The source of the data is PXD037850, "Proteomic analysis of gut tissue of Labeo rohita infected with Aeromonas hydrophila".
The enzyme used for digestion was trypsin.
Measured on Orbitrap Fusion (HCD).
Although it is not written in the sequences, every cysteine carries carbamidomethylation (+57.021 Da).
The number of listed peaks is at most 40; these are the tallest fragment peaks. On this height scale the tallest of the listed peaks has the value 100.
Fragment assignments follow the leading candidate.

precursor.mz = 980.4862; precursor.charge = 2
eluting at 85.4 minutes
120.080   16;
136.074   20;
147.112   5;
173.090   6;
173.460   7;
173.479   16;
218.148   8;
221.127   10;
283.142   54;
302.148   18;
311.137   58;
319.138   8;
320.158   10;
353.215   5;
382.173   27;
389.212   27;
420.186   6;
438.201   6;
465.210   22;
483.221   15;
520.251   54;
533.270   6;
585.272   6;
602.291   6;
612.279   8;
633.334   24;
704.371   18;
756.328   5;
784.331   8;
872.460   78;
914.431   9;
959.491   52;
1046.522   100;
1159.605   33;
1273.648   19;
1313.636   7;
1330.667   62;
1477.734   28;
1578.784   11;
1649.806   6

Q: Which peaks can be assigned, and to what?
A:
y1	147.112
y2	218.148
y4	389.212
y5	520.251
y6	633.334
y7	704.371
y9	872.460
y10	959.491
y11	1046.522
y12	1159.605
y13	1273.648
y14	1330.667
y15	1477.734
y16	1578.784
y17	1649.806
b2	311.137
b3	382.173
b4	483.221
b8	914.431
y14-NH3	1313.636
b4-H2O	465.210
b5-H2O	612.279
b7-NH3	784.331
a2	283.142
internal AT	173.090
internal FAT-H2O	302.148
internal FGN	319.138
internal FAT	320.158
internal PAAI	353.215
internal TFGN	420.186
immonium F	120.080
immonium Y	136.074

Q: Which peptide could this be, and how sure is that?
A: {"YFATFGNLSSPAAIMGNAK": "near certain, 99%"}

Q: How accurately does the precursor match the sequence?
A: From the calculated m/z, 980.4853, an error of +0.9 ppm follows.